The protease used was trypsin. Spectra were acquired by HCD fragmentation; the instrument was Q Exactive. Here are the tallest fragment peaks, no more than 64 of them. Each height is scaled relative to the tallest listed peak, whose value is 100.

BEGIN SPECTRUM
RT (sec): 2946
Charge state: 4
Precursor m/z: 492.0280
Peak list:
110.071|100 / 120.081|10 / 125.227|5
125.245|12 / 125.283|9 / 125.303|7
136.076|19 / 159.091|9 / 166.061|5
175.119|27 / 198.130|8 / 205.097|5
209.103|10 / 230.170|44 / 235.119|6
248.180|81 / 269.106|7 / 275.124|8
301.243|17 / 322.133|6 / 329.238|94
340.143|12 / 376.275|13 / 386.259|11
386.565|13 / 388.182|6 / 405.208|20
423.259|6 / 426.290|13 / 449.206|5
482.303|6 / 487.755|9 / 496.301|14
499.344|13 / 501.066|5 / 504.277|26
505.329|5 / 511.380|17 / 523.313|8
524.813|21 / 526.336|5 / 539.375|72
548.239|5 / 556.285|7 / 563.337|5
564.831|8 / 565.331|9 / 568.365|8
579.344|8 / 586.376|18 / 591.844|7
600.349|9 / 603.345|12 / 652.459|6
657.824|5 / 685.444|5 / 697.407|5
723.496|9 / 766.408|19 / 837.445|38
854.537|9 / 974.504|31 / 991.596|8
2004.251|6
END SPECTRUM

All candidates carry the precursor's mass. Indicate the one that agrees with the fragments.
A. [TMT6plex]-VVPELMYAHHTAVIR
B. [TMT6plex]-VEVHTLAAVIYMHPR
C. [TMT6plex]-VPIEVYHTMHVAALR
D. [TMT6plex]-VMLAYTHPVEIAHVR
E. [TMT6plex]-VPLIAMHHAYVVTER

E

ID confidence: firm
Fragment matches:
* 110.071 = H immonium
* 136.076 = Y immonium
* 175.119 = y1
* 209.103 = HA internal
* 230.170 = tag ion
* 269.106 = MH internal
* 275.124 = HH internal
* 301.243 = a1
* 329.238 = b1
* 340.143 = AMH internal
* 388.182 = y3-NH3
* 405.208 = y3
* 426.290 = b2
* 487.755 = y8++
* 496.301 = b7++
* 504.277 = y4
* 511.380 = a3
* 539.375 = b3
* 556.285 = y9++
* 564.831 = b8++
* 565.331 = b8++ M+1
* 600.349 = b9++
* 603.345 = y5
* 652.459 = b4
* 723.496 = b5
* 766.408 = y6
* 837.445 = y7
* 854.537 = b6
* 974.504 = y8
* 991.596 = b7